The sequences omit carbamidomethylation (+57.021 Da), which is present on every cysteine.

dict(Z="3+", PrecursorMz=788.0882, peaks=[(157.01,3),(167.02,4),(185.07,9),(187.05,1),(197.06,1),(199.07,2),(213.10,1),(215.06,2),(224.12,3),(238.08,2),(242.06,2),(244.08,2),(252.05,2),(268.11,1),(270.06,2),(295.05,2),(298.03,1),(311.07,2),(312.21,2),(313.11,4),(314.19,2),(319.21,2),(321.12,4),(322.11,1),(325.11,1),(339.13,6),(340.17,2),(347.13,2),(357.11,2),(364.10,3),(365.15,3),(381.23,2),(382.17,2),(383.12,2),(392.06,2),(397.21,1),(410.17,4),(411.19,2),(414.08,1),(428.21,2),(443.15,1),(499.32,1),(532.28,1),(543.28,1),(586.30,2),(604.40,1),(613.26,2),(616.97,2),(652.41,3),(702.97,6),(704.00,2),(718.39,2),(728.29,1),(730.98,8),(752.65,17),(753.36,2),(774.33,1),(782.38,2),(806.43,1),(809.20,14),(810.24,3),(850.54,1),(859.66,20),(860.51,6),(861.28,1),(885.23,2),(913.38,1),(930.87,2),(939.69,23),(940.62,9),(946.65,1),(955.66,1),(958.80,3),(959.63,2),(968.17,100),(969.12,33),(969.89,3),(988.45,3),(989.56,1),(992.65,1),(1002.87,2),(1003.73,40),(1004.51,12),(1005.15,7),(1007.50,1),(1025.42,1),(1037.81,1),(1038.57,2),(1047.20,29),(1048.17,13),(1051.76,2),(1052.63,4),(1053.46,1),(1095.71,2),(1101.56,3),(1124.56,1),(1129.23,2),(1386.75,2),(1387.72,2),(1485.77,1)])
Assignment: DGPSAGCTIVTALLSLAMGR[+10.0083]PVR[+10.0083]
Est. probability: 0.99
Mods: a heavy SILAC label on R20 and a heavy SILAC label on R23
Precursor error: +0.7 ppm
Matched intensity: 59%
Bond coverage: 13 of 22
Protein: Lon protease homolog, mitochondrial (LONP1, P36776)
Organism: Homo sapiens
Precursor neutral mass: 2361.243 Da
Order not shown by the fragments: D1-G2, L13-R20, P21-V22
Ion assignments: 167.02 y1-18, 185.07 y1, 242.06 a3, 339.13 b4-18, 357.11 b4, 381.23 y3, 410.17 b5-18, 428.21 b5, 616.97 y11^2, 652.41 y12^2, 702.97 y13^2, 730.98 y21^3, 752.65 y14^2, 809.20 y15^2, 859.66 y16^2, 939.69 y17^2, 968.17 y18^2, 988.45 y9-18, 989.56 y9-18 M+1, 1003.73 y19^2, 1047.20 y20^2, 1095.71 y21^2, 1101.56 y10-18

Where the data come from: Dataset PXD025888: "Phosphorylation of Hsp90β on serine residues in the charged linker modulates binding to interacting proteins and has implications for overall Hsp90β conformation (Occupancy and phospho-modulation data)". The origin of the sample is Homo sapiens. MS used: Orbitrap Fusion. Expect fragment mass errors of up to 0.5 m/z.